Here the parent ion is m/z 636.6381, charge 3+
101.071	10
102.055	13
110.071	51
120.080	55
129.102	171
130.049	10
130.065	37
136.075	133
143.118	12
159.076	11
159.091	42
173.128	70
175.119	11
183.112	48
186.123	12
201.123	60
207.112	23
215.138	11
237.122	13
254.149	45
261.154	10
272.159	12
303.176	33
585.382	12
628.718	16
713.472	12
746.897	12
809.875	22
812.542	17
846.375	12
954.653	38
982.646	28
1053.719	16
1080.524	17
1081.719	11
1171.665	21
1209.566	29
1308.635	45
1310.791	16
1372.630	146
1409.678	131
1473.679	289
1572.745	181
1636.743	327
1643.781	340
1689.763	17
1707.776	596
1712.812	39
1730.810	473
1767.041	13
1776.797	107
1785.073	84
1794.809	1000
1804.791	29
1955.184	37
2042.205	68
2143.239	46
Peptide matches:
#1 ISAYTYERTLM(+15.99)MEQR (uncertain, 50%)
#2 ISAYTYERTLMM(+15.99)EQR (uncertain, 50%)
Too few site-determining ions to place the modification firmly.
Annotation (best match): 1794.809 = y14+, 1707.776 = y13+, 1730.810 = y14-CH4SO+, 1643.781 = y13-CH4SO+, 1636.743 = y12+, 1473.679 = y11+, 1572.745 = y12-CH4SO+, 1372.630 = y10+, 136.075 = immonium Y, 1409.678 = y11-CH4SO+, 1776.797 = y14-H2O+, 173.128 = a2+, 201.123 = b2+, 183.112 = b2-H2O+, 1308.635 = y10-CH4SO+, 254.149 = b3-H2O+, 303.176 = y2+, 1209.566 = y9+, 809.875 = y12-H2O++, 1080.524 = y8+, 1689.763 = y13-H2O+, 102.055 = immonium E, 272.159 = b3+, 175.119 = y1+, 159.076 = internal SA, 215.138 = internal TL, 101.071 = immonium Q

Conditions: In terms of species, the sample is from Bos taurus. Measurement was carried out with no protease digestion.